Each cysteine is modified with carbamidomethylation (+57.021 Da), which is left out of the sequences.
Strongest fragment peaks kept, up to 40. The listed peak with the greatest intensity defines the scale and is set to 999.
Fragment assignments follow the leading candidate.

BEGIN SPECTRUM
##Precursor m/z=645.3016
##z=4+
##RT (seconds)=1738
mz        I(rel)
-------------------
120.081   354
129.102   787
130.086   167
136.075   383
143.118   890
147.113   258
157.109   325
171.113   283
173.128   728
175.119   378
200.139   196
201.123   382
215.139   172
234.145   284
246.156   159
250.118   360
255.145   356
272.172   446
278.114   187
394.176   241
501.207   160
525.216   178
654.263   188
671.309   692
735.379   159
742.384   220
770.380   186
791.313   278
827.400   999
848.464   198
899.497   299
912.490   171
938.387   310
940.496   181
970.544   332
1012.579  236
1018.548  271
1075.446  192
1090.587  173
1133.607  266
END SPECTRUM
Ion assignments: 147.113 y1 | 234.145 y2 | 394.176 y3 | 525.216 y4 | 654.263 y5 | 791.313 y6 | 938.387 y7 | 1075.446 y8 | 171.113 b2 | 671.309 b6 | 770.380 b7 | 827.400 b8 | 129.102 y1-18 | 130.086 y1-17 | 143.118 a2 | 742.384 a7 | 173.128 int(TV-28) | 201.123 int(TV) | 215.139 int(IT) | 501.207 int(DRDN) | 120.081 imm. F
Plausible peptides: {"AVDRDNVGITVDTFHFHEMCSK": "99%"}
Matched intensity: 61%
Stretches of unproven order: A1-V2, D3-N6, I9-F14

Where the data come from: Proteins were proteolysed with trypsin. Instrument: Q Exactive HF (fragmentation by HCD).